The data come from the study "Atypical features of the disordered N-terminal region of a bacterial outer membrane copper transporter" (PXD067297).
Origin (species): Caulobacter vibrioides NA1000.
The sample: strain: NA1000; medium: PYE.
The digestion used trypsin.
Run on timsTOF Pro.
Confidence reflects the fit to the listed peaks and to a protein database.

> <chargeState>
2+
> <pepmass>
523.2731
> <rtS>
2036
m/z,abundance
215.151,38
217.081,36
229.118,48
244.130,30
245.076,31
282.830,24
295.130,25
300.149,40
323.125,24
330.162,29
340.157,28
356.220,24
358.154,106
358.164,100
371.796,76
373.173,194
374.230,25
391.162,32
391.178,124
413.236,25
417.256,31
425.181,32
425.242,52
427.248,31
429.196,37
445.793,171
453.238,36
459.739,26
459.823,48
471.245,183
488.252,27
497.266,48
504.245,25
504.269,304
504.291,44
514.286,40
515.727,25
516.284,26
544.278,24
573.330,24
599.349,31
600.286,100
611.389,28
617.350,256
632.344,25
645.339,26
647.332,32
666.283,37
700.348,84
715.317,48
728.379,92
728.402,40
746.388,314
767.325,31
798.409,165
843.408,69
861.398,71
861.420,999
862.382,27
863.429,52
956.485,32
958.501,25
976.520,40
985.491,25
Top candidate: ALDELLEDK (confidence 0.99)
Calculated mass: 1044.5339 Da
Mass error: -2.2 ppm
Cleavages seen: 5 of 8
Source protein: GST / metaxin-like protein (CCNA_02396, A0A0H3CAC5)
Residues: 169-177
Measured neutral mass: 1044.532 Da
Interpreted peaks: 217.081 [int DE-CO] | 229.118 [int LD] | 244.130 [y2-H2O] | 245.076 [int DE] | 373.173 [y3-H2O] | 391.178 [y3] | 429.196 [b4] | 471.245 [int LDEL] | 504.269 [y4] | 599.349 [y5-H2O] | 617.350 [y5] | 728.379 [y6-H2O] | 746.388 [y6] | 843.408 [y7-H2O] | 861.420 [y7] | 956.485 [y8-H2O]